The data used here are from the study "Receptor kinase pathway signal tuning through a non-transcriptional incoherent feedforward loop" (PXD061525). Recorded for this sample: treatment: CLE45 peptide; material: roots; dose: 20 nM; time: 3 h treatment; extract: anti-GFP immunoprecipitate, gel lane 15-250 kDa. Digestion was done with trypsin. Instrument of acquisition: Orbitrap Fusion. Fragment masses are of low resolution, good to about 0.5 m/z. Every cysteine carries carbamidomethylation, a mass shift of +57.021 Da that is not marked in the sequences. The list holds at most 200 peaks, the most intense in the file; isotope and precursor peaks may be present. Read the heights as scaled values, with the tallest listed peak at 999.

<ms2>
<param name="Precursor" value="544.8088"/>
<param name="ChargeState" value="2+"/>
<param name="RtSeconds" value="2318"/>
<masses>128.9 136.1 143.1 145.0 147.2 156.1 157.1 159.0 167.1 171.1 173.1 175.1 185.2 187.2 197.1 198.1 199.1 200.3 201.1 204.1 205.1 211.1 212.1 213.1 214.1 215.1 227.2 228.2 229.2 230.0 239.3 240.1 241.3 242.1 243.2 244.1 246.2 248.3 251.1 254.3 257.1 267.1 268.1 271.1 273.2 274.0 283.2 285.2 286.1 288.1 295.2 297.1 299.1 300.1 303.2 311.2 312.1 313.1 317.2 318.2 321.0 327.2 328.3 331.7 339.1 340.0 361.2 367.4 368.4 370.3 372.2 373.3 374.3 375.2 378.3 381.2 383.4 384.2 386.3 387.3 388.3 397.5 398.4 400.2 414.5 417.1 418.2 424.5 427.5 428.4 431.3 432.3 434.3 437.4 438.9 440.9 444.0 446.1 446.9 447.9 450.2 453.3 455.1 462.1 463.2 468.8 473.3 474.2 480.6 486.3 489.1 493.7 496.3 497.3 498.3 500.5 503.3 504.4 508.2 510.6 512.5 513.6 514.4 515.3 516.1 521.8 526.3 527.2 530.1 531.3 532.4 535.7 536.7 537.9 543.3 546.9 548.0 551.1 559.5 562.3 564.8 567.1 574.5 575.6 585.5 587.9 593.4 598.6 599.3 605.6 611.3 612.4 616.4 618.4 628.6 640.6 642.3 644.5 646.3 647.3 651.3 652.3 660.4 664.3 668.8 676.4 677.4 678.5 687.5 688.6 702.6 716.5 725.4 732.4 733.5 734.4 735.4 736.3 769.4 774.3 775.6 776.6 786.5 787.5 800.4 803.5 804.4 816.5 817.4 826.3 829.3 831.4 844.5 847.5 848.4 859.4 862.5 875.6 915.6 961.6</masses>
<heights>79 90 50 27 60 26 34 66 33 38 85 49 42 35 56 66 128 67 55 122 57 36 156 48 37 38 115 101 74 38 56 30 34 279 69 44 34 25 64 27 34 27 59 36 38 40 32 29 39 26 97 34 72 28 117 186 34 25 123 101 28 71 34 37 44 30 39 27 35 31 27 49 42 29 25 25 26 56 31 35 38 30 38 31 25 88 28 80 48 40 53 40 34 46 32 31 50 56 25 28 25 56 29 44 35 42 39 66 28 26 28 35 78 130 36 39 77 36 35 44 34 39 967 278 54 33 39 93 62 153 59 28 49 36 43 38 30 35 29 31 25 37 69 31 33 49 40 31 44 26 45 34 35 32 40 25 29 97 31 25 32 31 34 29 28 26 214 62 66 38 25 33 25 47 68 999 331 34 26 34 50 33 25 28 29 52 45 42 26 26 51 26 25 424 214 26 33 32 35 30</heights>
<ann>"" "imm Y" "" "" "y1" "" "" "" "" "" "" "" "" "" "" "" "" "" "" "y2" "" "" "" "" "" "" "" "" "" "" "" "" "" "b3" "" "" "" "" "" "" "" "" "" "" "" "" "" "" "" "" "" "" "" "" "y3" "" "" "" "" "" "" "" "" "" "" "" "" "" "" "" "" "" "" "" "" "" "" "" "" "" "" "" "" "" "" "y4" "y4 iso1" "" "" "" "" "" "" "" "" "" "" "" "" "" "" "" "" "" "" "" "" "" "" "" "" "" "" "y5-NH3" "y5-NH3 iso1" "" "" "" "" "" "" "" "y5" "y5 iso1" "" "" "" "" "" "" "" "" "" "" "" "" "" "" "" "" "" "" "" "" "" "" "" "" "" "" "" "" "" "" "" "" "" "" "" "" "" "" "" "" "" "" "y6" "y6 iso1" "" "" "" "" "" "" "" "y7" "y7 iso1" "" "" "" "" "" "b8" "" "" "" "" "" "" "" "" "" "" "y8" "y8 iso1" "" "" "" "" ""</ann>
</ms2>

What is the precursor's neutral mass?
From (m/z − 1.00728) × 2 we get 1087.603 Da.

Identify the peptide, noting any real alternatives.
AGIIGYPNVGK
Estimated confidence: 0.99